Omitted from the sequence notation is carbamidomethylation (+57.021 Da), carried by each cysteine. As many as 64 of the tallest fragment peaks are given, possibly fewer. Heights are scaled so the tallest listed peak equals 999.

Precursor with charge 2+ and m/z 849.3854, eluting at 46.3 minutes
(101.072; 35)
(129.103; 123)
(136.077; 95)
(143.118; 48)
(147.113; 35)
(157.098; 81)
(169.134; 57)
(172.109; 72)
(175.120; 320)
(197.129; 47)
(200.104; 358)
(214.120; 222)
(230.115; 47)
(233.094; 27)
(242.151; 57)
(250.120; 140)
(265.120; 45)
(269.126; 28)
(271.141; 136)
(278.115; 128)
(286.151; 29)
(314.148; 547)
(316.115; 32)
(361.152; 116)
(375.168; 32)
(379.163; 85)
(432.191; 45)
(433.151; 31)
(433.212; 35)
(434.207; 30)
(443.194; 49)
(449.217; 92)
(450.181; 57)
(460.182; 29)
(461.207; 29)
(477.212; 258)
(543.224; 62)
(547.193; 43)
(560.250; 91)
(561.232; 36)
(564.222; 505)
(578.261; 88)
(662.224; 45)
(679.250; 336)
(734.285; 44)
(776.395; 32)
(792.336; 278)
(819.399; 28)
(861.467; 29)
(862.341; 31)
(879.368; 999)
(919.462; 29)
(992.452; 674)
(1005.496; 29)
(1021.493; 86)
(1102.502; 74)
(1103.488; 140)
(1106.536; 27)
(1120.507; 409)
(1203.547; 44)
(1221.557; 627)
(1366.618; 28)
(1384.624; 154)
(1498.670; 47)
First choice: (carb)-GVNYTQLSIDNCDR (prob. 0.99)
Modified residues: carbamylation on the N-terminus | Formula: C68H108N22O27S | Precursor error: +5.2 ppm | Backbone bonds with an ion: 11 of 13 | From protein: Titin (TTN, Q8WZ42) | Protein's organism: Homo sapiens | Order taken from the database: G1-V2, C12-D13
Annotated peaks: 101.07 Imm-Q, 136.08 Imm-Y, 172.11 a2, 175.12 y1, 200.10 b2, 214.12 internal VN, 230.12 internal TQ, 242.15 internal QL, 250.12 internal NY-CO, 265.12 internal YT, 278.12 internal NY, 286.15 a3, 314.15 b3, 361.15 internal NYT-H2O, 379.16 internal NYT, 433.15 y3-NH3, 449.22 a4, 450.18 y3, 460.18 b4-NH3, 477.21 b4, 547.19 y4-NH3, 560.25 b5-H2O, 561.23 b5-NH3, 564.22 y4, 578.26 b5, 662.22 y5-NH3, 679.25 y5, 792.34 y6, 819.40 b7, 862.34 y7-NH3, 879.37 y7, 992.45 y8, 1102.50 y9-H2O, 1103.49 y9-NH3, 1120.51 y9, 1203.55 y10-H2O, 1221.56 y10, 1366.62 y11-H2O, 1384.62 y11, 1498.67 y12

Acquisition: Organism: Homo sapiens. Conditions of this sample: clinical group: histologically normal; time: adult; material: heart; extract: basic reversed-phase peptide fractionation; method: basic reversed-phase fractionation, LTQ Orbitrap Velos; fraction: 16. Proteins were proteolysed with trypsin. These are HCD spectra.